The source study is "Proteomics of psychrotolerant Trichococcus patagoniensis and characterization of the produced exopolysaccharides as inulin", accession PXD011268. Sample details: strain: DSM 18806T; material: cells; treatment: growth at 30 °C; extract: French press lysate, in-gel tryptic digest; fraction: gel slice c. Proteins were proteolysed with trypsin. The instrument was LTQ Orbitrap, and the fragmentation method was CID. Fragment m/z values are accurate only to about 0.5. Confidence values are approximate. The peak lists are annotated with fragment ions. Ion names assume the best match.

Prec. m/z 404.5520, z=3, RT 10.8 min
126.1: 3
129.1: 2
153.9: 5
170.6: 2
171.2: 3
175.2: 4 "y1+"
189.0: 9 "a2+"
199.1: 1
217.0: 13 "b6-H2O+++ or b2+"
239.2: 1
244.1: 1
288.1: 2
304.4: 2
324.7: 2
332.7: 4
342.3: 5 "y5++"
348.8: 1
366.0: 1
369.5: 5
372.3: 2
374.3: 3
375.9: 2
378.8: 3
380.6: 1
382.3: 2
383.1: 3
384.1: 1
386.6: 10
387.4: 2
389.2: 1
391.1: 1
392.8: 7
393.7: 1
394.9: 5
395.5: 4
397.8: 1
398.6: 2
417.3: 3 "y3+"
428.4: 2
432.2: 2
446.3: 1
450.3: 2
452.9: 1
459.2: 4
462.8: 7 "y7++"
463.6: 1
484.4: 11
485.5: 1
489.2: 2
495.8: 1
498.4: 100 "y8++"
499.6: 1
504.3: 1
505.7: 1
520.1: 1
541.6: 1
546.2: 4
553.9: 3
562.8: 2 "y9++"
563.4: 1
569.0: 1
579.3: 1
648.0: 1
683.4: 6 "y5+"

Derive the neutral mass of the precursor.
1210.634 Da, calculated as (m/z − 1.00728) × 3.

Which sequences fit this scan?
1. SEALKHEIER - almost certain

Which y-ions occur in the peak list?
y1, y3, y5, y7, y8 and y9.

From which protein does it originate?
NAD(P)-dependent dehydrogenase (Short-subunit alcohol dehydrogenase family) (C8U37_10678, A0A2T5IMF7), residues 77 to 86.

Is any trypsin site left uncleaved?
missed=1; after K5.